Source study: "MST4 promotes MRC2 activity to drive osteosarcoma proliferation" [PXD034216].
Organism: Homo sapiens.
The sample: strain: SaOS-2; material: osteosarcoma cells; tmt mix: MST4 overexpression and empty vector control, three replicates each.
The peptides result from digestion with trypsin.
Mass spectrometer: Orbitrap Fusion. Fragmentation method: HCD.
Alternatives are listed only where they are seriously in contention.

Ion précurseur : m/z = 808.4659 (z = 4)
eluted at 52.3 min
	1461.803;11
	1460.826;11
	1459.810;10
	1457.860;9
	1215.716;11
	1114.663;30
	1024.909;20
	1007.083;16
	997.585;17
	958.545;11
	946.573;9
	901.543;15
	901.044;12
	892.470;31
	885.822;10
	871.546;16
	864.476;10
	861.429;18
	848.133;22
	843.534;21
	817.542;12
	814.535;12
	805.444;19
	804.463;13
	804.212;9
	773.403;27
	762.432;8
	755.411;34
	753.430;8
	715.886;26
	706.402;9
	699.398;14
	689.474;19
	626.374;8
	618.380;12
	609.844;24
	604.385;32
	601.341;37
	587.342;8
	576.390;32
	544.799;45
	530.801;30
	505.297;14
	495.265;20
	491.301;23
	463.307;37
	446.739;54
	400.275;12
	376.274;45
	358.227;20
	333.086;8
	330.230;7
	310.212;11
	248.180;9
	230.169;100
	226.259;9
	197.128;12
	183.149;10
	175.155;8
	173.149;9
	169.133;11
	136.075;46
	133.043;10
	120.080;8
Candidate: [+229.1629]-QSTWEK[+229.1629]PDDLK[+229.1629]TPAEQLLSK[+229.1629]
Conf.: 0.99
Elemental formula: C134[13C]16H244N30[15N]4O43; Monoisotopic mass: 3229.8370 Da; Bond coverage: 14 of 19; Neutral mass: 3229.834 Da
Peak annotations:
	1461.803;11 ?
	1460.826;11 ?
	1459.810;10 ?
	1457.860;9 ?
	1215.716;11 y9
	1114.663;30 y8
	1024.909;20 ?
	1007.083;16 y14²⁺
	997.585;17 ?
	958.545;11 y13²⁺
	946.573;9 y6
	901.543;15 y12²⁺ 13C
	901.044;12 y12²⁺
	892.470;31 ?
	885.822;10 b17³⁺
	871.546;16 ?
	864.476;10 ?
	861.429;18 b5
	848.133;22 b16³⁺
	843.534;21 y11²⁺
	817.542;12 y5
	814.535;12 ?
	805.444;19 b15³⁺
	804.463;13 prec-NH3⁴⁺ 13C
	804.212;9 prec-NH3⁴⁺
	773.403;27 b9²⁺
	762.432;8 b14³⁺
	755.411;34 ?
	753.430;8 ?
	715.886;26 b8²⁺
	706.402;9 b12³⁺
	699.398;14 ?
	689.474;19 y4
	626.374;8 ?
	618.380;12 ?
	609.844;24 b6²⁺
	604.385;32 ?
	601.341;37 b6-NH3²⁺
	587.342;8 ?
	576.390;32 y3
	544.799;45 ?
	530.801;30 ?
	505.297;14 ?
	495.265;20 ?
	491.301;23 ?
	463.307;37 y2
	446.739;54 ?
	400.275;12 ?
	376.274;45 y1
	358.227;20 b1
	333.086;8 ?
	330.230;7 a1
	310.212;11 ?
	248.180;9 ?
	230.169;100 cleaved tag
	226.259;9 ?
	197.128;12 ?
	183.149;10 ?
	175.155;8 ?
	173.149;9 ?
	169.133;11 ?
	136.075;46 ?
	133.043;10 ?
	120.080;8 ?